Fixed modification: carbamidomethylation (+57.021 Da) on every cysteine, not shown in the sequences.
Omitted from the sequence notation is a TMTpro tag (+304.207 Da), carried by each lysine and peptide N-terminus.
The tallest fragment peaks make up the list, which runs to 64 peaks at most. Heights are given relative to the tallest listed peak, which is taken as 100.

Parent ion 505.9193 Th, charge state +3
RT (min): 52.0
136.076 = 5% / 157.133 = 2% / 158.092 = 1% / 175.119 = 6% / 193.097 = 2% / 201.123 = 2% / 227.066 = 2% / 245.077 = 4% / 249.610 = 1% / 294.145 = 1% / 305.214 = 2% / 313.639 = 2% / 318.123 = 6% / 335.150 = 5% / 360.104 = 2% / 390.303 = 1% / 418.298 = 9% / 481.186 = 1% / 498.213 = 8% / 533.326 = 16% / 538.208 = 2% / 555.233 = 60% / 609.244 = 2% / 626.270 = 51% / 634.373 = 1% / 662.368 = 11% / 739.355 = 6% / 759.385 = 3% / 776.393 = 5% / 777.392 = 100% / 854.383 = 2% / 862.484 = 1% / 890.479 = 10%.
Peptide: LDEDLAGYCR
Confidence: 99%
Other contenders: nothing close
Mods: only the fixed ones
Chemical formula: C58[13C]7H103N15[15N]2O22S
Monoisotopic mass: 1514.7360 Da
Error: +0.1 ppm
Matched intensity: 96%
Cleavages seen: 9 of 9
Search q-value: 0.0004
Protein: 2',3'-cyclic-nucleotide 3'-phosphodiesterase (Cnp, P16330)
Position in protein: 103-112
Organism: Mus musculus
Measured neutral mass: 1514.736 Da
Peaks accounted for: 136.076 (imm(Y)) | 158.092 (y1-NH3) | 175.119 (y1) | 227.066 (int. DE-H2O) | 245.077 (int. DE) | 249.610 (y3^2) | 305.214 (intact tag) | 313.639 (y5^2) | 318.123 (y2-NH3) | 335.150 (y2) | 360.104 (int. DED) | 390.303 (a1) | 418.298 (b1) | 481.186 (y3-NH3) | 498.213 (y3) | 533.326 (b2) | 538.208 (y4-NH3) | 555.233 (y4) | 609.244 (y5-NH3) | 626.270 (y5) | 634.373 (a3) | 662.368 (b3) | 739.355 (y6) | 759.385 (b4-H2O) | 777.392 (b4) | 854.383 (y7) | 862.484 (a5) | 890.479 (b5)

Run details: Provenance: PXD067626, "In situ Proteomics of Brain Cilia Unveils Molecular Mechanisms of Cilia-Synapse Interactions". Sample source (organism): Mus musculus. Proximity biotinylation with an Arl13b-TurboID knock-in mouse was used to map the proteome of primary cilia in brain and compare it with kidney cilia. Streptavidin-enriched biotinylated proteins from TurboID and control tissues were quantified by multiplexed TMTpro proteomics after high-pH fractionation. Streptavidin bead enrichment of biotinylated proteins, on-bead trypsin digestion, TMTpro labelling, pooling, high-pH reversed-phase fractionation (6 or 12 fractions); nanoLC on Accucore C18 with FAIMS on Orbitrap Exploris 480 or Ascend, HCD MS2. Experimental condition: extract: streptavidin-enriched biotinylated proteins; fraction: fraction 2. The protease used was trypsin. Which fragmentation method? HCD.